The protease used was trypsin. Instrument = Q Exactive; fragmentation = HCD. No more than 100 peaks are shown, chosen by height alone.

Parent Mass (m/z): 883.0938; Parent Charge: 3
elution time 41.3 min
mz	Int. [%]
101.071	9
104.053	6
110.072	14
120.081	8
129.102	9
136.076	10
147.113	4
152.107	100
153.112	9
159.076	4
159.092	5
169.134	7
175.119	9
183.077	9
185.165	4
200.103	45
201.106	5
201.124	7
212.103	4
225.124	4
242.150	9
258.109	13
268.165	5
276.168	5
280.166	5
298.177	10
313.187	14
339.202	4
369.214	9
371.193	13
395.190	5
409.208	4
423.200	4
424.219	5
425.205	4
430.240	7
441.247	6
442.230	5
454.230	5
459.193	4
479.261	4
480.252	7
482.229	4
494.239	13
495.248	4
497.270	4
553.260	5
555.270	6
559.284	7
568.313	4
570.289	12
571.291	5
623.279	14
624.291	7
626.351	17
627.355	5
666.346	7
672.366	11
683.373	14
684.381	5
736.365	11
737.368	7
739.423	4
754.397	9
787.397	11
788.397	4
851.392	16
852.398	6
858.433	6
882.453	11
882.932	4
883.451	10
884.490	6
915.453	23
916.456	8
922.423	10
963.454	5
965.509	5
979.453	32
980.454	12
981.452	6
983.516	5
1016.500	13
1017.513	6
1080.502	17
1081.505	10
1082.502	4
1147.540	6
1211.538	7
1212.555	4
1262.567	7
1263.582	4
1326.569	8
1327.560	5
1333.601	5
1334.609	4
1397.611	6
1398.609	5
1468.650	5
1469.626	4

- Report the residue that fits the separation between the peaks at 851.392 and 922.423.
  Gap 71.031: alanine (A), residue mass 71.037.

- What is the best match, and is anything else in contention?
  AQLQEIAQTK[+68.0262]AADMTGADIEAM[+15.9949]TR
Estimated probability: 99%
Competing matches: none close

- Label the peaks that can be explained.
  101.071  imm Q
104.053  imm M
175.119  y1
183.077  b2-NH3
200.103  b2
201.106  b2 13C
212.103  y3++
258.109  int(AAD)
276.168  y2
313.187  b3
339.202  int(K[+68.0262]AA)
369.214  int(TK[+68.0262]A)
371.193  int(LQE)
423.200  y3
424.219  b4-NH3
430.240  y4-CH4SO
441.247  b4
442.230  int(QEIA)
454.230  int(K[+68.0262]AAD)
494.239  y4
497.270  int(AQTK[+68.0262])
553.260  b5-NH3
559.284  y5-CH4SO
570.289  b5
571.291  b5 13C
623.279  y5
666.346  b6-NH3
672.366  y6-CH4SO
683.373  b6
684.381  b6 13C
736.365  y6
737.368  y6 13C
787.397  y7-CH4SO
788.397  y7-CH4SO 13C
851.392  y7
852.398  y7 13C
858.433  y8-CH4SO
915.453  y9-CH4SO
916.456  y9-CH4SO 13C
922.423  y8
965.509  b9-H2O
979.453  y9
980.454  y9 13C
981.452  y9 13C2
983.516  b9
1016.500  y10-CH4SO
1080.502  y10
1081.505  y10 13C
1082.502  y10 13C2
1147.540  y11-CH4SO
1211.538  y11
1262.567  y12-CH4SO
1326.569  y12
1333.601  y13-CH4SO
1334.609  y13-CH4SO 13C
1397.611  y13
1398.609  y13 13C
1468.650  y14

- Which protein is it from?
  Large ribosomal subunit protein uL11 (rplK, P0A7J9), residues 104 to 127.

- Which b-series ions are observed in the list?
  b2, b3, b4, b5, b6 and b9.

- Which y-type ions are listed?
  y1, y2, y3, y4, y5, y6, y7, y8, y9, y10, y11, y12, y13 and y14.

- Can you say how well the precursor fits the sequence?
  From the calculated m/z, 883.0949, an error of -1.3 ppm follows.